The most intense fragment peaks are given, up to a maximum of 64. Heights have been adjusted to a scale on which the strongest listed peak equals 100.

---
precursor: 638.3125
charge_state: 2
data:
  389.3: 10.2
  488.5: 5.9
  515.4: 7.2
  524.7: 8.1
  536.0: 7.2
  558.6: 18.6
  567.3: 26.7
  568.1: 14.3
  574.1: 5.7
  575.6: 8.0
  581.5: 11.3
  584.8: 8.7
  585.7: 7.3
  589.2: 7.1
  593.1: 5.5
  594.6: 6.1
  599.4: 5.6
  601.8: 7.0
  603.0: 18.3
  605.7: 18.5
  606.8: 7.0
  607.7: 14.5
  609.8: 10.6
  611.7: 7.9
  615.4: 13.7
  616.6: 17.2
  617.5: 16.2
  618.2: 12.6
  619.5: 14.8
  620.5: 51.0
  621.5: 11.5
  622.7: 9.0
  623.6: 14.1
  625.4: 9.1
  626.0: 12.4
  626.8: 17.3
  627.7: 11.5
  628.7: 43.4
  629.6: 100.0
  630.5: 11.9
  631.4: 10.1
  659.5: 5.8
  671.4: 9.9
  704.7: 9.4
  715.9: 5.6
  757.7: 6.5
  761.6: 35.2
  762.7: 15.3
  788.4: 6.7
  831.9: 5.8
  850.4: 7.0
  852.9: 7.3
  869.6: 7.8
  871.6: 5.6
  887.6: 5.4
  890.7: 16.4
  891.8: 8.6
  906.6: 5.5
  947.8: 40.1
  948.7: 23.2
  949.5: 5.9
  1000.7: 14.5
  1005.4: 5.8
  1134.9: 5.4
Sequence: AAGEGEGSEVLTR (prob. 0.99)
Modified residues: none; Chemical formula: C51H86N16O22; Calculated mass: 1274.6103 Da; Error: +0.1 ppm; Bond coverage: 9 of 12; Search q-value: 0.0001; Observed mass: 1274.610 Da
Labelled peaks: 389.3: y3, 488.5: y4, 704.7: y6, 761.6: y7, 890.7: y8, 947.8: y9, 603.0: y12^2+, 515.4: b6, 659.5: b8, 788.4: b9, 887.6: b10, 1000.7: b11, 869.6: b10-H2O, 629.6: parent-H2O^2+, 762.7: y7 iso1, 891.8: y8 iso1, 948.7: y9 iso1

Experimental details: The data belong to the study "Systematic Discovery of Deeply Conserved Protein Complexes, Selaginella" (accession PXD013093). This sample is of Selaginella moellendorffii origin. Experimental condition: run type: fraction series; material: green tissue; extract: native protein extract, size exclusion chromatography; fraction: SEC fraction 20. The proteins were cleaved with trypsin. Spectrometer: Orbitrap Fusion Lumos. Expect fragment mass errors of up to 0.5 m/z.